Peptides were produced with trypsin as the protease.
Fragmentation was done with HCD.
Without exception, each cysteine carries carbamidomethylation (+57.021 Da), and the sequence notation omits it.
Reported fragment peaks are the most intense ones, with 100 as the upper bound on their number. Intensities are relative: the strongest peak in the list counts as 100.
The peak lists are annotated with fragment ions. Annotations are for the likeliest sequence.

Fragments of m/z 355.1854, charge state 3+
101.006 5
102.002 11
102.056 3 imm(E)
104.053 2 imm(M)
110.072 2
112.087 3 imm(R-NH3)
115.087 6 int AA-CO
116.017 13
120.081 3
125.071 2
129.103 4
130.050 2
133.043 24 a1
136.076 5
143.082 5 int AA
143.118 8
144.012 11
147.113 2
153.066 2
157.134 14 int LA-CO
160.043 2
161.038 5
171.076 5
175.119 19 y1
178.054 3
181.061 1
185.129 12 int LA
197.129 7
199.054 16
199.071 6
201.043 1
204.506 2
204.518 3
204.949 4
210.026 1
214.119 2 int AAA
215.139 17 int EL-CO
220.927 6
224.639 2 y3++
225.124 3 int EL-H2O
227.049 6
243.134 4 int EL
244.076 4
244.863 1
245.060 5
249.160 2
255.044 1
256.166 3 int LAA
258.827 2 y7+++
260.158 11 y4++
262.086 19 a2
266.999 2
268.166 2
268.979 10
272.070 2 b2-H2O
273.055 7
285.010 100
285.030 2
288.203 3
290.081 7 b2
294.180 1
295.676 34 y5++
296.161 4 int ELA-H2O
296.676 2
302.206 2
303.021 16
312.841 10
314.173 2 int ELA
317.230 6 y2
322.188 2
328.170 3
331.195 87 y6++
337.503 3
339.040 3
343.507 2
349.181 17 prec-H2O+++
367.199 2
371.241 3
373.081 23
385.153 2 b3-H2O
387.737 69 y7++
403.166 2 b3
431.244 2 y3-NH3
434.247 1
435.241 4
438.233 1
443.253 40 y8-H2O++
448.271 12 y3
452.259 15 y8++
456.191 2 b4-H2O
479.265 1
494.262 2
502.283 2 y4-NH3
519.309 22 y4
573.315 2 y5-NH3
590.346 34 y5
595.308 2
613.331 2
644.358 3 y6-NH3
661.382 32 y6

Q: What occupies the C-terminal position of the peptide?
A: Arginine, i.e. R.

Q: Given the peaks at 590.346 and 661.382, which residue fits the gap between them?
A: A residue mass of 71.037, that of alanine (A), matches the observed gap of 71.036.

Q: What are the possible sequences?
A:
1. CELAAAMK(+14.02)R: high